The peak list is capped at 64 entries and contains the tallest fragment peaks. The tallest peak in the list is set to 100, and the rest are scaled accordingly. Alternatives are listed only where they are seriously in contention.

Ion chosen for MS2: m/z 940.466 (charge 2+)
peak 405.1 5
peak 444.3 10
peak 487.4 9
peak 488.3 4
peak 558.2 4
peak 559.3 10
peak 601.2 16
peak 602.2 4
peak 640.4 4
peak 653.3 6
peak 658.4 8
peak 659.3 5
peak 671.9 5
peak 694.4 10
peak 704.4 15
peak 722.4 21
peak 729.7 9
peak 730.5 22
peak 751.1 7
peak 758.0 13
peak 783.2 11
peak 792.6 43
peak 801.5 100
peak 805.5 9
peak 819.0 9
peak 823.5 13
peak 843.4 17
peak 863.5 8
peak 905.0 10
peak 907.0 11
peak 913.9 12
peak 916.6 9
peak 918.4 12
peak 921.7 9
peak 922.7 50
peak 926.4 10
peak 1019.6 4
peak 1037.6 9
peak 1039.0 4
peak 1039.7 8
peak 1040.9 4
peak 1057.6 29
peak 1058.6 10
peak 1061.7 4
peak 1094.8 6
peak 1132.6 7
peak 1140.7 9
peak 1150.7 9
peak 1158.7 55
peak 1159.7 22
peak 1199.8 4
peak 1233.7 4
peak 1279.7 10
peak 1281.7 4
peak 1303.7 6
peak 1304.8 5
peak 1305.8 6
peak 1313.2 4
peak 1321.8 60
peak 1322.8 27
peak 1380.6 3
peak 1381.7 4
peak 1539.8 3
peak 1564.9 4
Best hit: YDSGK[Label:13C(6)15N(2)]YTLTLENSSGTK[Label:13C(6)15N(2)]
P(correct): 99%
Mods: a heavy SILAC label on K5 and a heavy SILAC label on K17 | Elemental formula: C68[13C]12H126N16[15N]4O31 | Calculated monoisotopic mass: 1878.9182 Da | Matched intensity: 68% | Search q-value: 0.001 | Neutral mass: 1878.917 Da | Order taken from the database: Y1-D2, L8-T9, S13-T16
Peak annotations: 405.1 [b4-H2O]; 487.4 [y5]; 559.3 [b5]; 640.4 [b11++]; 694.4 [a6]; 704.4 [b6-H2O]; 722.4 [b6]; 729.7 [y13++]; 730.5 [y7]; 758.0 [y14++]; 792.6 [y15-H2O++]; 801.5 [y15++]; 805.5 [b7-H2O]; 823.5 [b7]; 843.4 [y8]; 863.5 [b16++]; 1019.6 [b9-H2O]; 1037.6 [b9]; 1039.7 [y10-H2O]; 1057.6 [y10]; 1058.6 [y10 13C]; 1132.6 [b10-H2O]; 1140.7 [y11-H2O]; 1150.7 [b10]; 1158.7 [y11]; 1159.7 [y11 13C]; 1279.7 [b11]; 1303.7 [y12-H2O]; 1321.8 [y12]; 1322.8 [y12 13C]; 1539.8 [a14]

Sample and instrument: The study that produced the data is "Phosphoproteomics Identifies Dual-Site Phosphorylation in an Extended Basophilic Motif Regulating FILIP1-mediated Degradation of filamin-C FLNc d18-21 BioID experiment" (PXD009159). The sample material stems from Mus musculus. Conditions of this sample: strain: C2; material: myotubes; treatment: electrical pulse stimulation 4 h; time: differentiation day 4; extract: streptavidin pull-down of biotinylated proteins; mixed conditions: BirA* control, BirA*-FLNc d18-21 with biotin, BirA*-FLNc d18-21 without biotin. Proteins were proteolysed with trypsin. Spectrometer: LTQ Orbitrap Elite. Fragments were measured at unit resolution, so match them within 0.5 m/z.